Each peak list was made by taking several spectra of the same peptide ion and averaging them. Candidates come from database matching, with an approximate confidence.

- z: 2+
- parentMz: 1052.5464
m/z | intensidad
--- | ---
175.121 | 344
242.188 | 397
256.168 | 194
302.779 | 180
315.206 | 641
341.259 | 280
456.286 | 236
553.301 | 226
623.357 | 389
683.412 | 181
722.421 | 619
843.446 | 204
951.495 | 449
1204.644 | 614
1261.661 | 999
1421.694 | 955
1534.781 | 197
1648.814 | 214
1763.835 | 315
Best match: LKVDNLC(cam)GPGVNDVSFTLR [0.99]
Elemental formula: C91H150N26O29S; Bond coverage: 11 of 18; Organism: Escherichia coli
Interpreted peaks: 1261.661 y12, 1421.694 y13, 722.421 y6, 1204.644 y11, 951.495 y8, 242.188 b2, 623.357 y5, 175.121 y1, 1763.835 y16, 341.259 b3, 456.286 b4, 553.301 b5-NH3, 1648.814 y15, 843.446 b7, 1534.781 y14, 683.412 b6

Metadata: The sample originates from Escherichia coli. Fragmentation was carried out by HCD.